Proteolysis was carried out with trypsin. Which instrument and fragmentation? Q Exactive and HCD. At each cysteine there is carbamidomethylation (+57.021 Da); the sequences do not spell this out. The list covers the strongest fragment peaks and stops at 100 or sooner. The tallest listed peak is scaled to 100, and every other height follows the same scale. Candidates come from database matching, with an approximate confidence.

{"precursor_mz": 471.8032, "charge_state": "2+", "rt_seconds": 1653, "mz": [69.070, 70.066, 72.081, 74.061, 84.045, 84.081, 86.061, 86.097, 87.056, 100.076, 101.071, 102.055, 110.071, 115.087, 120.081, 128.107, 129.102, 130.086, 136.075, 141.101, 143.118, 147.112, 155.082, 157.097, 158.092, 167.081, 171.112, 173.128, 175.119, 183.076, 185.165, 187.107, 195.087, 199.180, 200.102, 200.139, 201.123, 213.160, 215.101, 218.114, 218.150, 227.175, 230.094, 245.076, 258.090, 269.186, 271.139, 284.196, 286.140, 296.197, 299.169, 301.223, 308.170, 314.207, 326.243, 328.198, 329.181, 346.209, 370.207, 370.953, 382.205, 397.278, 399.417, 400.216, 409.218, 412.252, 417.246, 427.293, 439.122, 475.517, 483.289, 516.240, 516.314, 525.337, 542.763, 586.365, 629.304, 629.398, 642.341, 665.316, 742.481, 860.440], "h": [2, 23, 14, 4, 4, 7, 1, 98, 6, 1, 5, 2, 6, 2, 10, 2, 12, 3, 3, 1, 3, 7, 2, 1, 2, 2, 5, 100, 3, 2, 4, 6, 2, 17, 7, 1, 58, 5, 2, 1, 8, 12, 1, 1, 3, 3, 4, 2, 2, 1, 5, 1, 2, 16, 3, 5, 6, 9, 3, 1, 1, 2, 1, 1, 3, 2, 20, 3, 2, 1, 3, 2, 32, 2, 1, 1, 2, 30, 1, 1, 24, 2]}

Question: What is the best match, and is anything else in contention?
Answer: SLLLVAQAK [0.99]

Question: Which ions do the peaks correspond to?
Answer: 147.112 y1, 218.150 y2, 346.209 y3, 417.246 y4, 516.314 y5, 629.398 y6, 742.481 y7, 201.123 b2, 314.207 b3, 427.293 b4, 129.102 y1-H2O, 130.086 y1-NH3, 200.139 y2-H2O, 328.198 y3-H2O, 329.181 y3-NH3, 400.216 y4-NH3, 296.197 b3-H2O, 173.128 a2, 143.118 int(VA-CO), 171.112 int(VA), 185.165 int(LV-CO), 199.180 int(LL-CO), 200.102 int(AQ), 213.160 int(LV), 227.175 int(LL), 271.139 int(AQA), 284.196 int(LVA), 299.169 int(VAQ), 326.243 int(LLV), 370.207 int(VAQA), 397.278 int(LLVA), 72.081 imm(V), 84.045 imm(Q-NH3), 84.081 imm(K-NH3), 86.097 imm(L/I), 101.071 imm(Q)

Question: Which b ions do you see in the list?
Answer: b2, b3 and b4.